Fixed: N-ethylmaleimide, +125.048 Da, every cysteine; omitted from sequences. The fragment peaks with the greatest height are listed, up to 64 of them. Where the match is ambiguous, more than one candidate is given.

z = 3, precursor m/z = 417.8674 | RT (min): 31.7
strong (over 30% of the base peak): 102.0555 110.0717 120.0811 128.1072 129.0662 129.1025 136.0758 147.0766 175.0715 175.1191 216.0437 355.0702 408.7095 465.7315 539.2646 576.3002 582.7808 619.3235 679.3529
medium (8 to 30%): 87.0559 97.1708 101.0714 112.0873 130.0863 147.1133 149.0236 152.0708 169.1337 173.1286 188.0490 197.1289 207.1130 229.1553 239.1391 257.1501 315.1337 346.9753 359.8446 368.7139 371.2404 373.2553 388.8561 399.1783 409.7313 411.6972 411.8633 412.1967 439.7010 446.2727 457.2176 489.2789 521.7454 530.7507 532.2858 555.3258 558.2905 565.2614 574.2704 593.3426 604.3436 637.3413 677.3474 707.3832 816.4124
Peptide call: SSFNHFDKNR [confident]
Formula: C54H78N18O17; Calculated mass: 1250.5792 Da; Precursor mass error: +0.9 ppm; Intensity explained: 49%; Cleavages seen: 7 of 9; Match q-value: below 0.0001; Protein: Alpha-actinin, sarcomeric (Actn, P18091); Position in protein: 785-794; Organism: Drosophila melanogaster
Explained peaks:
- y1, 175.1191
- y4, 532.2858
- y5, 679.3529
- y6, 816.4124
- y6(2+), 408.7095
- y7(2+), 465.7315
- y8(2+), 539.2646
- y8(3+), 359.8446
- y9(2+), 582.7808
- y9(3+), 388.8561
- b2, 175.0715
- y7-NH3(2+), 457.2176
- y8-NH3(2+), 530.7507
- y9-NH3(2+), 574.2704
- a2, 147.0766
- prec-H2O(3+), 411.8633
- int FNH, 399.1783
- imm N, 87.0559
- imm H, 110.0717
- imm R-NH3, 112.0873
- imm F, 120.0811
- prec-H2O(3+) M+1, 412.1967

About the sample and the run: The specimen is from Drosophila melanogaster. Sample details: strain: S2R+; material: cells; genotype: control knockdown (lacZ dsRNA). Digestion protease: trypsin. Acquisition details: instrument Q Exactive Plus, fragmentation HCD.